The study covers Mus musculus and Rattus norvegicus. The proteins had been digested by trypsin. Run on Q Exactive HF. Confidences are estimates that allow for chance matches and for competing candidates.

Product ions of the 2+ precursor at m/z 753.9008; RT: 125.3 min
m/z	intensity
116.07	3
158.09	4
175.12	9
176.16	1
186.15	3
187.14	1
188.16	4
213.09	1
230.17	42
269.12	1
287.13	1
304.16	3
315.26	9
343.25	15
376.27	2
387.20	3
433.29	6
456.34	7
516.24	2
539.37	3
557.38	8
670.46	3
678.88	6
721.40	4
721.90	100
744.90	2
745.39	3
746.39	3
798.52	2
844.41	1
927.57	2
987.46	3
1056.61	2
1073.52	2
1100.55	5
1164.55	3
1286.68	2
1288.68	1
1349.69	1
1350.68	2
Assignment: [TMT6plex]-IITLQEEM[Oxidation]ER
Reliability: high
Calculated mass: 1505.7962 Da
Mass error: -6.1 ppm
Explained intensity: 83%
Bonds covered: 9 of 9
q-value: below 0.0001
Neutral mass: 1505.787 Da
Residues whose order the peaks leave open: none
Marked peaks: 175.12 is y1 +R; 304.16 is y2 +E; 1164.55 is y9; 343.25 is b1 +[TMT6plex]-I; 456.34 is b2 +I; 557.38 is b3 +T; 670.46 is b4 +L; 798.52 is b5 +Q; 927.57 is b6 +E; 1056.61 is b7 +E; 158.09 is y1-17; 287.13 is y2-17; 387.20 is y3-64; 516.24 is y4-64; 987.46 is y8-64; 1100.55 is y9-64; 539.37 is b3-18; 315.26 is a1; 721.90 is prec-64(2+); 744.90 is prec-18(2+); 745.39 is prec-17(2+); 230.17 is cleaved tag